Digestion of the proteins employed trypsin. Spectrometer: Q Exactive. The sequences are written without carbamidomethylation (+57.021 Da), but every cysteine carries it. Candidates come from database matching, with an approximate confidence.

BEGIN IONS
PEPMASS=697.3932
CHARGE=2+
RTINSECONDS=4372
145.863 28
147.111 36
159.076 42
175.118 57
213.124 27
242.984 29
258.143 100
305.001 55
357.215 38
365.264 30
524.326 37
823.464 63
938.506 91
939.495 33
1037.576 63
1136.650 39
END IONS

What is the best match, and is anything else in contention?
* SAVVVDAVEHLVR [secure]

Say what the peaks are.
159.076  b2
175.118  y1
258.143  b3
357.215  b4
524.326  y4
823.464  y7
938.506  y8
1037.576  y9
1136.650  y10

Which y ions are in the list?
y1, y4, y7, y8, y9 and y10.